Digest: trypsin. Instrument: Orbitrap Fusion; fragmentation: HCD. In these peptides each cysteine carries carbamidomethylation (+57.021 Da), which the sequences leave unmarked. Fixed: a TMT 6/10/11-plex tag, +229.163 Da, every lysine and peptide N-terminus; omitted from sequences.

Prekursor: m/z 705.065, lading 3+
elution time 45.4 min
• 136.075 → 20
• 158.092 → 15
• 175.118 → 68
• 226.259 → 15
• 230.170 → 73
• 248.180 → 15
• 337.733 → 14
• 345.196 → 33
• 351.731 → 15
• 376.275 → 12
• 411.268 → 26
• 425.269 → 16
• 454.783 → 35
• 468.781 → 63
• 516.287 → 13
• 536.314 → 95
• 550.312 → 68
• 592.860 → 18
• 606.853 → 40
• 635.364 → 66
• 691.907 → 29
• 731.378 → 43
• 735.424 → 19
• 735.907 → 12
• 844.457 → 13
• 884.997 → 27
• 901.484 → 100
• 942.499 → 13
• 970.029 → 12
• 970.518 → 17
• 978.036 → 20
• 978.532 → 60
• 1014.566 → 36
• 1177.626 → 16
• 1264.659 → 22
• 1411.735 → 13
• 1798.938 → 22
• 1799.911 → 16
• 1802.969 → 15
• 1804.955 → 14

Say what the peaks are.
y1 (175.118) | y4 (516.287) | y6 (731.378) | y7 (844.457) | y8 (901.484) | y9 (1014.566) | y10 (1177.626) | y11 (1264.659) | y12 (1411.735) | y13++ (884.997) | b1 (345.196) | b2++ (351.731) | b3++ (425.269) | b4++ (468.781) | b5++ (550.312) | b6++ (606.853) | b7++ (635.364) | b8++ (691.907) | b9++ (735.424) | b13++ (970.029) | y1-NH3 (158.092) | immonium Y (136.075) | whole tag (230.170)

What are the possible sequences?
DKFSYIGLSQNNLR
Chance of being right: 0.99

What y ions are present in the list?
y1, y4, y6, y7, y8, y9, y10, y11, y12 and y13.

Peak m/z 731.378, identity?
m/z: 731.378 | Ion: y6 | Description: the last 6 residues (SQNNLR), charge 1+